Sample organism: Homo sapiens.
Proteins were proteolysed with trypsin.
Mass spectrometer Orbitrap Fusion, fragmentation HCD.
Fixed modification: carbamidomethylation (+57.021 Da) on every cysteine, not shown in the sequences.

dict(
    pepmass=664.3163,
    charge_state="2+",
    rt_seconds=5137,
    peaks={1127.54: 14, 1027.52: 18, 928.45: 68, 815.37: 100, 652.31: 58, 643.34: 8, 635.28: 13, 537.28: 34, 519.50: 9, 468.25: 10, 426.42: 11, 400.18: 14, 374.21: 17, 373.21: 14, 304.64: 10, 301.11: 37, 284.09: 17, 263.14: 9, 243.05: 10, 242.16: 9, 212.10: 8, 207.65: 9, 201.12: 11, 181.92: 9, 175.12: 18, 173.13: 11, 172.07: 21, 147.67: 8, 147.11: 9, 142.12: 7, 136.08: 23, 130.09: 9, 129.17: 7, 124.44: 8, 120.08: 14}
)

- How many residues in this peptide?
  12 residues in total.

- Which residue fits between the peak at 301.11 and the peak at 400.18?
  Taking the difference yields 99.07, in agreement with valine (V), residue mass 99.07.

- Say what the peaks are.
  y1 = 175.12; y5 = 537.28; y6 = 652.31; y7 = 815.37; y8 = 928.45; y9 = 1027.52; b2 = 172.07; b3 = 301.11; b4 = 400.18; y6-NH3 = 635.28; b3-NH3 = 284.09; imm(F) = 120.08; imm(Y) = 136.08

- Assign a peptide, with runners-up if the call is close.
  GNEVLYN(+0.98)GFTGR (prob. 98%)

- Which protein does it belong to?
  DNA-directed RNA polymerase II subunit RPB2 (POLR2B, P30876), residues 1024 to 1035.